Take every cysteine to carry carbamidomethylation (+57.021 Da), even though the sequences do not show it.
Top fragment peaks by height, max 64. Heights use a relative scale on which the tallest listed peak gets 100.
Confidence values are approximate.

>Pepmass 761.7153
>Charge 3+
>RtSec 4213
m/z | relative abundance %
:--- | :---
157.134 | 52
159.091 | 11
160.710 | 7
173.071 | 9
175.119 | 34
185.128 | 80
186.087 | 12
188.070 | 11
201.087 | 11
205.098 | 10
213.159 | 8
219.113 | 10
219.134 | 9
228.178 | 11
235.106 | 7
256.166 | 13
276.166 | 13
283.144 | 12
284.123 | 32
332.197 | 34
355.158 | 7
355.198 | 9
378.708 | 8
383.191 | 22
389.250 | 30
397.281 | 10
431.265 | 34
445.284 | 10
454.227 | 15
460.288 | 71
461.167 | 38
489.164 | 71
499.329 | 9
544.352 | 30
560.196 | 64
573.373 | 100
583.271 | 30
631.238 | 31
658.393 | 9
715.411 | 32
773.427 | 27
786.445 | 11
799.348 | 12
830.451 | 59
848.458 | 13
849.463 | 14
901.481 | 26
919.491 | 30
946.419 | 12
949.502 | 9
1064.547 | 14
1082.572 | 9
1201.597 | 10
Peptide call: ALAPADVAESEFYAGW[Dioxidation]IALTR (probable)
Monoisotopic mass: 2282.1219 Da | Precursor error: +0.9 ppm | Cleavages seen: 10 of 20 | Source protein: Soluble lytic murein transglycosylase SdpA (sdpA, A0A0H3C7P1) | Protein's organism: Caulobacter vibrioides | Residues the ladder does not order: A1-L2, P4-F12, G15-W16
Identified fragments: 573.373 y5; 185.128 b2; 460.288 y4; 830.451 y7-H2O; 157.134 a2; 175.119 y1; 284.123 PAD internal; 583.271 PADVAE internal; 919.491 y8; 389.250 y3; 773.427 y6-H2O; 901.481 y8-H2O; 383.191 PADV internal; 454.227 PADVA internal; 1064.547 y9-H2O; 849.463 y7 iso1; 848.458 y7; 276.166 y2; 256.166 b3; 159.091 W immonium; 201.087 AE internal; 1082.572 y9; 355.158 APAD internal; 235.106 YA internal

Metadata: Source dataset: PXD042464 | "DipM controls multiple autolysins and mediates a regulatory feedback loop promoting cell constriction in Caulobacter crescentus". The analysed material came from Caulobacter vibrioides. Conditions of this sample: strain: NA1000 derivative; material: cells; extract: anti-FLAG co-immunoprecipitation after formaldehyde crosslinking. Protease: trypsin. Run on Q Exactive Plus, fragmented with HCD.